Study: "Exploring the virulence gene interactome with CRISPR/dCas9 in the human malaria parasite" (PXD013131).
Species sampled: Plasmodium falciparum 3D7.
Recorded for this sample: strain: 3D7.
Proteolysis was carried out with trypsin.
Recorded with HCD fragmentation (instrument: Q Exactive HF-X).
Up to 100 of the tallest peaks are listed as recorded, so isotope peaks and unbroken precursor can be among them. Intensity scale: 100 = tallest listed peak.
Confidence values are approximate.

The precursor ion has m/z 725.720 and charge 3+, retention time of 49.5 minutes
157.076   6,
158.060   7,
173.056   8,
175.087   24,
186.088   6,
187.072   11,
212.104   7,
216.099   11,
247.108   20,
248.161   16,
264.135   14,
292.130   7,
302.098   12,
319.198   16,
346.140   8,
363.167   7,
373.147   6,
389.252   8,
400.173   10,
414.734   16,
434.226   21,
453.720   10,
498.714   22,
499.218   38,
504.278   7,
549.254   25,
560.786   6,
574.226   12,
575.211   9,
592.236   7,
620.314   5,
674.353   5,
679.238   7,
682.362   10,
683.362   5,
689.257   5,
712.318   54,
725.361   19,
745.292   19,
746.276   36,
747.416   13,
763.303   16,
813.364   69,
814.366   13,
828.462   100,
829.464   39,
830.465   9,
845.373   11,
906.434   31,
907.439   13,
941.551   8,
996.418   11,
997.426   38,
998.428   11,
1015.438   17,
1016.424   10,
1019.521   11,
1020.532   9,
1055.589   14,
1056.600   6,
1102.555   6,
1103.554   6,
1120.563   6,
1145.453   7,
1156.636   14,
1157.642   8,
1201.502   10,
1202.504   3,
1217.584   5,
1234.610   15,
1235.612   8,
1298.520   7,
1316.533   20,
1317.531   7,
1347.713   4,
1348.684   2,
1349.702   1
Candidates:
* KDFTQTNALTNLPNLDNKK (strong)
Modified residues: none
Molecular formula: C94H155N27O32
Monoisotopic mass: 2174.1331 Da
Explained intensity: 32%
Cleavages seen: 7 of 18
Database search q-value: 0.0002
Source protein: High molecular weight rhoptry protein 2 (RhopH2, C0H571)
Protein positions: 476-494
Ions assigned:
389.25,y3
414.73,y7(2+)
453.72,b8(2+)
504.28,y4
560.79,b10(2+)
674.35,b12(2+)
828.46,y7
829.46,y7 isotope
830.47,y7 2nd isotope
906.43,b8
907.44,b8 isotope
941.55,y8
1019.52,b9
1020.53,b9 isotope
1055.59,y9
1056.60,y9 isotope
1102.56,b10-H2O
1103.55,b10-H2O isotope
1120.56,b10
1156.64,y10
1157.64,y10 isotope
1217.58,b11-NH3
1234.61,b11
1235.61,b11 isotope